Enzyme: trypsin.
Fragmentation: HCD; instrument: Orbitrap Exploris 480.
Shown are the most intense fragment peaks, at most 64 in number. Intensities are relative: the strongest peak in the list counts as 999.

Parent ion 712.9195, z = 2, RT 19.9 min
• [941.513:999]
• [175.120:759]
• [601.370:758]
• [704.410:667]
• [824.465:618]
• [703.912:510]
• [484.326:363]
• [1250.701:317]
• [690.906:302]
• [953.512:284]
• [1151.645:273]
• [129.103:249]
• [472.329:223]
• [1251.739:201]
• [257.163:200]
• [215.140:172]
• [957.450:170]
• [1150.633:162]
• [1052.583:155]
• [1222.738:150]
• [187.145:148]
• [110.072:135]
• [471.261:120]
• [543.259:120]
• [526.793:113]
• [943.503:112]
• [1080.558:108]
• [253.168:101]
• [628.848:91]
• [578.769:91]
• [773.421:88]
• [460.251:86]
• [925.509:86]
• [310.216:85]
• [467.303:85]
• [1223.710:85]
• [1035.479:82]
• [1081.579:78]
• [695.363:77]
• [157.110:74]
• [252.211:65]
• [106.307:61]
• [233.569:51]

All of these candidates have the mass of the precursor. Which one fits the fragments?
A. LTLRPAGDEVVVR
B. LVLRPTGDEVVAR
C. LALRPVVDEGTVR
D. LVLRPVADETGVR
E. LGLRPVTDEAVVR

The answer is A. Ion types: b and y; matched: 14 for A, 3 for B, 3 for C, 4 for D and 5 for E.

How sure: confident
Peak assignments: 941.513 = y(9); 175.120 = y(1); 601.370 = y(5); 704.410 = parent-NH3^2; 824.465 = b(8); 703.912 = parent-H2O^2; 484.326 = b(4); 1250.701 = b(12); 953.512 = b(9); 1151.645 = b(11); 472.329 = y(4); 257.163 = y(2)-NH3; 215.140 = b(2); 1052.583 = b(10); 187.145 = a(2); 471.261 = y(9)^2; 526.793 = b(10)^2; 773.421 = y(7); 310.216 = b(3)-H2O; 467.303 = b(4)-NH3; 157.110 = y(1)-H2O